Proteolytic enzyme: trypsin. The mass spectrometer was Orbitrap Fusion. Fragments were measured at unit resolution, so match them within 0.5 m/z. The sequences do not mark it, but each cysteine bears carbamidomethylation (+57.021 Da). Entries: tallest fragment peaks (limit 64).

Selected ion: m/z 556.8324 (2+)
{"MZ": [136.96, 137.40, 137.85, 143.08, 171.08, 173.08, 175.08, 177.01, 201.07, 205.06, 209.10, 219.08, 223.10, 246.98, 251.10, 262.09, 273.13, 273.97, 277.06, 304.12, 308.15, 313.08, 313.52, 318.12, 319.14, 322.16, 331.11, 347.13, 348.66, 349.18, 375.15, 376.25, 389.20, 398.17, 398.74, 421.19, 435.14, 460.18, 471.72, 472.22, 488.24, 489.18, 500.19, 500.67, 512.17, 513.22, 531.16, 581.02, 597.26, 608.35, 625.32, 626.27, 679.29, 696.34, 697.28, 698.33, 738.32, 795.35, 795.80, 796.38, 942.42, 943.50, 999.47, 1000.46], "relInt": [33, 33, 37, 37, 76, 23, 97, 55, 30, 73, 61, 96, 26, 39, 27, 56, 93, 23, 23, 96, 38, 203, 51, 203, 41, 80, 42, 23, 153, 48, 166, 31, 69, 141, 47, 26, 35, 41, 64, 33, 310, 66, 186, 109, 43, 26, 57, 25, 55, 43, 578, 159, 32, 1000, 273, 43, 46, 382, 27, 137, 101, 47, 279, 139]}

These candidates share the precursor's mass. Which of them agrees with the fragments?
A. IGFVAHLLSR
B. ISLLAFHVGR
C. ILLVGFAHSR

Option A. Ion types: b and y; matched: 17 for A, 6 for B and 5 for C.

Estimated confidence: near certain, 99%
Identified fragments: 696.34 [y6], 625.32 [y5], 795.35 [y7], 488.24 [y4 or b5], 999.47 [y9], 697.28 [y6 13C], 318.12 [b3], 313.08 [y5++ or b6++], 500.19 [y9++], 375.15 [y3], 626.27 [y5 13C], 348.66 [y6++], 398.17 [y7++], 1000.46 [y9 13C], 942.42 [y8], 175.08 [y1], 304.12 [y5-H2O++ or b6-H2O++], 171.08 [b2], 389.20 [a4], 471.72 [y8++], 262.09 [y2], 597.26 [a6], 943.50 [y8 13C], 738.32 [b7], 460.18 [a5], 143.08 [a2], 679.29 [y6-NH3], 376.25 [y3 13C]